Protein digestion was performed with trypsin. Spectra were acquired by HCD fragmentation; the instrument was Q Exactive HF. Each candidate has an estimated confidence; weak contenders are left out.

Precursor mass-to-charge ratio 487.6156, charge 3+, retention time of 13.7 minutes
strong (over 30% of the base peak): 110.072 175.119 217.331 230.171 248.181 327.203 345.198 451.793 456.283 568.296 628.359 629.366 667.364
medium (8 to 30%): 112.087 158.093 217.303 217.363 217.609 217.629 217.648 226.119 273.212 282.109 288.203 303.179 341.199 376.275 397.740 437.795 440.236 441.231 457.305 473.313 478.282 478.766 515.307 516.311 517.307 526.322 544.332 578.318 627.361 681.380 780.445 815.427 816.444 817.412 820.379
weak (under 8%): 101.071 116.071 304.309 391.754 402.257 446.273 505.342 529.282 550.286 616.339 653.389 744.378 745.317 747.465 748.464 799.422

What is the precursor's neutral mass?
Neutral mass: 1459.825 Da; formula: (m/z − 1.00728) × 3.

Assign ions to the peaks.
y1 +R = 175.119, y2 +Q = 303.179, y3 +H = 440.236, y4 +Q = 568.296, y5 +V = 667.364, y6 +L = 780.445, b2 +[+229.1629]-LN = 457.305, b3 +S = 544.332, b4 +H = 681.380, b4++ = 341.199, b5++ +L = 397.740, y1-NH3 = 158.093, y4-H2O = 550.286, b3-H2O = 526.322, Imm-Q = 101.071, Imm-H = 110.072, Imm-R-NH3 = 112.087, cleaved tag = 230.171

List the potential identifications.
[+229.1629]-LNSHLVQHQR
Assignment confidence: 0.99